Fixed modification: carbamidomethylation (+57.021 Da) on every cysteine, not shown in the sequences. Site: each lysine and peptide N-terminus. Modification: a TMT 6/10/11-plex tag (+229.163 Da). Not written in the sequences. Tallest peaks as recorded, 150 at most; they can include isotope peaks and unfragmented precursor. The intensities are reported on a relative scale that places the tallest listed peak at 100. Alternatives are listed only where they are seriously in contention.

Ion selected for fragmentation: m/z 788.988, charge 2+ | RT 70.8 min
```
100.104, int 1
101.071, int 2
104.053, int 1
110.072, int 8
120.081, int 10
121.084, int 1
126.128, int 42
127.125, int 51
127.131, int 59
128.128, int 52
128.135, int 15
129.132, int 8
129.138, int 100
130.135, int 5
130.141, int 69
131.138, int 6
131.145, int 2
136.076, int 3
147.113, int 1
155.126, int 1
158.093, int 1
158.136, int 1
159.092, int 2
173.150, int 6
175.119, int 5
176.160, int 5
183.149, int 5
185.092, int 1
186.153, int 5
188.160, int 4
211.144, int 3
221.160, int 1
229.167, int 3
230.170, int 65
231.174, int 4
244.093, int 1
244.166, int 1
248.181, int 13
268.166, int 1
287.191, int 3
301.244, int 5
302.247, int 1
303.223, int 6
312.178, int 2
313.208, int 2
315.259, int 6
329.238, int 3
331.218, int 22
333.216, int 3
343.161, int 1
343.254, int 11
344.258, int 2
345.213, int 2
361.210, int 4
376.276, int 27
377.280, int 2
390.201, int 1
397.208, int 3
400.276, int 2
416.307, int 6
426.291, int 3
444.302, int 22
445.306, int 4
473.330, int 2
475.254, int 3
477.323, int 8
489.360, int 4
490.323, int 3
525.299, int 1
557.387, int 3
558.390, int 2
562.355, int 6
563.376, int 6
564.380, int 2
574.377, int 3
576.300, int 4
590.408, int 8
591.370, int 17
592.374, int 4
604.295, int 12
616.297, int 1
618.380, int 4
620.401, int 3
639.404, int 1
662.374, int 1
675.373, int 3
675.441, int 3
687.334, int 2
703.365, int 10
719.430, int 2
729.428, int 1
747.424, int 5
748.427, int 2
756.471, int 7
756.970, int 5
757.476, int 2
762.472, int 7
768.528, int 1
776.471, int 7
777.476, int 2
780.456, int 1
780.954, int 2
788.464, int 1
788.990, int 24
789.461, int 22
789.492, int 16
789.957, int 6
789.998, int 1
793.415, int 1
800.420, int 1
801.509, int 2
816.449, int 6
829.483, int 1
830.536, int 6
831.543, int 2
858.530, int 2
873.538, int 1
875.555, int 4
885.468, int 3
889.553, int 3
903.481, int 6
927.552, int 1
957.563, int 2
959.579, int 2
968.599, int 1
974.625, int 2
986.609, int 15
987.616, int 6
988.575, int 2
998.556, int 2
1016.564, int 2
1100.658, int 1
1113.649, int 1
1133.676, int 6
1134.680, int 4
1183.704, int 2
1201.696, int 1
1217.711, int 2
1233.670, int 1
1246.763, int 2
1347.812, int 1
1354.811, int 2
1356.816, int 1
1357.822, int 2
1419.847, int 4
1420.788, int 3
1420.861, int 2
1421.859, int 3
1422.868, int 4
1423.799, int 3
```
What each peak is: y1 376.276, y2 477.323, y3 590.408, y5 776.471, y6 889.553, y7 986.609, y8 1133.676, y9 1246.763, b1 331.218, b2 444.302, b3 591.370, b5 801.509, b6 858.530, b8 1100.658, b9 1201.696, y7-H2O 968.599, b2-H2O 426.291, a1 303.223, a2 416.307, a3 563.376, a6 830.536, precursor++ 788.990, int(PLG) 268.166, int(PLGE) 397.208, immonium F 120.081, intact tag 230.170, tag reporter 126.128, tag reporter 127.125, tag reporter 127.131, tag reporter 128.128, tag reporter 128.135, tag reporter 129.132, tag reporter 129.138, tag reporter 130.135, tag reporter 130.141, tag reporter 131.138, tag reporter 131.145, immonium F isotope 121.084, intact tag isotope 231.174, y1 isotope 377.280, b2 isotope 445.306, a3 isotope 564.380, b3 isotope 592.374, y5 isotope 777.476, precursor++ isotope 789.492, precursor++ 2nd isotope 789.998, a6 isotope 831.543, y7 isotope 987.616, y8 isotope 1134.680
Proposed peptides:
1. TIFPLGELTK (confidence 99%)
Elemental formula: C69[13C]8H127N13[15N]2O19
Theoretical neutral mass: 1575.9642 Da
Matched intensity: 69%
Organism: Mus musculus
Observed mass: 1575.961 Da
Residues whose order the peaks leave open: none
Probable second peptide in the scan: MNEVISLWK, 2+, precursor 789.46. Ions: b2 475.254, y2 562.355, b3 604.295, y3 675.441, b4 703.365, y4 762.472, b5 816.449, y5 875.555, b6 903.481, y6 974.625, b7 1016.564, y8 1217.711

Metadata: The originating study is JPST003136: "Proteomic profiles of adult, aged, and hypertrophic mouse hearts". Organism(s): Mus musculus. Left ventricles homogenized and sonicated, trypsin digested, TMT 10-plex labelled, high-pH reversed-phase fractionated; nanoLC on Easy-nLC, 120 min gradient, Q-Exactive HF DDA top 15. Recorded for this sample: strain: C57BL/6J; material: heart left ventricle. Proteolysis: trypsin. These are HCD spectra.